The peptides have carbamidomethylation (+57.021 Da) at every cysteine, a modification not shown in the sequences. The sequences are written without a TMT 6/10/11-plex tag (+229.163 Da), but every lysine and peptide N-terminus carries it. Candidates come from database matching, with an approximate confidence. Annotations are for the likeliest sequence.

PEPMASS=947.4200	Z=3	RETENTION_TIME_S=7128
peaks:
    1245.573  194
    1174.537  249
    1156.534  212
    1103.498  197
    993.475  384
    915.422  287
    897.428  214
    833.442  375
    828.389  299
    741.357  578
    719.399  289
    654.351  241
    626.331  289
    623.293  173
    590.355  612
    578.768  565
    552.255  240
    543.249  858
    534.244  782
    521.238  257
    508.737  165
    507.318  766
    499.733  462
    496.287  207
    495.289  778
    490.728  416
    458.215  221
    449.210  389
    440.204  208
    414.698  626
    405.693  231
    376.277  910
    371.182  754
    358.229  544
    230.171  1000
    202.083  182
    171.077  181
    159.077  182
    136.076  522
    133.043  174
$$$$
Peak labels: y1 +K = 376.277; y2 +M = 507.318; y3 +M[Oxidation] = 654.351; b1 +Q = 358.229; b2 +H = 495.289; b3 +M = 626.331; b4 +D = 741.357; b4++ = 371.182; b5 +S = 828.389; b5++ = 414.698; b6 +S = 915.422; b6++ = 458.215; b7++ +T = 508.737; b8 +S = 1103.498; b8++ = 552.255; b9 +A = 1174.537; b10 +A = 1245.573; b10++ = 623.293; y3-CH4SO = 590.355; y5-CH4SO = 833.442; y6-CH4SO = 993.475; b5-H2O++ = 405.693; b6-H2O++ = 449.210; b7-H2O++ = 499.733; b8-H2O++ = 543.249; b9-H2O = 1156.534; b9-H2O++ = 578.768; int SA = 159.077; int SN = 202.083; imm(C(cam)) = 133.043; imm(Y) = 136.076; tag ion = 230.171
Match: QHMDSSTSAASSSNYCN[Deamidated]QM[Oxidation]MK
Chance of being right: 0.55
Runners-up: QHMDSSTSAASSSNYCNQ[Deamidated]M[Oxidation]MK, 0.25; QHMDSSTSAASSSN[Deamidated]YCNQM[Oxidation]MK, 0.10
Positional isomers that this scan does not fully resolve.
Source protein: Ribonuclease pancreatic (RNASE1, P61823) | Precursor neutral mass: 2839.238 Da

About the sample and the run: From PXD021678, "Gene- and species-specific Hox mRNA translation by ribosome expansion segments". Sample species: Mus musculus. Sample details: strain: C3H/10T1/2; material: cell lysate; extract: 4xS1m aptamer RNA pulldown, RNase A eluate. The enzyme used for digestion was trypsin. Mass spectrometer: LTQ Orbitrap Elite. Fragmentation method: HCD.